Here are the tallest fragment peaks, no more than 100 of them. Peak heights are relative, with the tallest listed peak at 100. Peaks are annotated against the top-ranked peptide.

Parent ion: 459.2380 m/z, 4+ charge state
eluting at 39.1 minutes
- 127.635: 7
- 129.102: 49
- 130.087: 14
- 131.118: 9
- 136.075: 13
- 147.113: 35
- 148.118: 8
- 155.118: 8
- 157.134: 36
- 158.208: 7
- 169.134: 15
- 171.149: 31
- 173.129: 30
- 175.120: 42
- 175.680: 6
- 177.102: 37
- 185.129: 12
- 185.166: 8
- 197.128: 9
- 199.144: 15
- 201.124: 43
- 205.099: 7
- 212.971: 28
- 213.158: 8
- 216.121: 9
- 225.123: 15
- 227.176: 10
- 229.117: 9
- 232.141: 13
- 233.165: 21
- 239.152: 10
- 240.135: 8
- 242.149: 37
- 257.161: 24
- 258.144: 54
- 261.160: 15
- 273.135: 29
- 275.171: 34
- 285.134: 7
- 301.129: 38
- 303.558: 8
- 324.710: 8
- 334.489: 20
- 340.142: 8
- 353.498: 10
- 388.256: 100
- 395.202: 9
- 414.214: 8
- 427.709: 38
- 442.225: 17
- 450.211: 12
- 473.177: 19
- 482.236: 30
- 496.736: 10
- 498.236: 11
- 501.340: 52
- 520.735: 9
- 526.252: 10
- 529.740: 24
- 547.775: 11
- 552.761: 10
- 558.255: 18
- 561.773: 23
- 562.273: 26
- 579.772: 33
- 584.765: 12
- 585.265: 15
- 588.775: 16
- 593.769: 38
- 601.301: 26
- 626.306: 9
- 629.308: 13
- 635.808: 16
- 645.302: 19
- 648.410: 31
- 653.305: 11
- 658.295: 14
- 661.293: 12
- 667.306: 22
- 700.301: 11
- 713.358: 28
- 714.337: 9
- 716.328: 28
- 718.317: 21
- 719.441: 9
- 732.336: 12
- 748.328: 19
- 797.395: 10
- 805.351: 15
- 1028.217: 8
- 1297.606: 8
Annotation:
y1-H2O 129.102
y1-NH3 130.087
Y immonium 136.075
y1 147.113
y2-H2O 257.161
y2-NH3 258.144
a2 273.135
y2 275.171
b2 301.129
y5^2+ 324.710
b9^3+ 334.489
b3-H2O 340.142
b10^3+ 353.498
y3 388.256
b8^2+ 427.709
b4 473.177
y4 501.340
b10-H2O^2+ 520.735
b10^2+ 529.740
b11^2+ 558.255
b12-H2O^2+ 584.765
b12-NH3^2+ 585.265
b12^2+ 593.769
y5 648.410
b13-H2O^2+ 658.295
b13^2+ 667.306
y6 719.441
b7 797.395
Leading candidate: HYGDKPVGM(+15.99)GGAFIIQK
Chance of being right: 99%
Mods: oxidation on M9
Elemental formula: C83H128N22O23S
Mass error: -0.8 ppm
Backbone bonds with an ion: 12 of 16
Measured neutral mass: 1832.923 Da
Order not shown by the fragments: H1-Y2, G3-D4, K5-V7

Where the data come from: The sample analysed here came from Bos taurus. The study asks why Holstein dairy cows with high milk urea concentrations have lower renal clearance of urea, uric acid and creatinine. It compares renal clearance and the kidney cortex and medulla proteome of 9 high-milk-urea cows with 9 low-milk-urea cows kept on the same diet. The protease used was trypsin. The spectra were recorded on Q Exactive HF.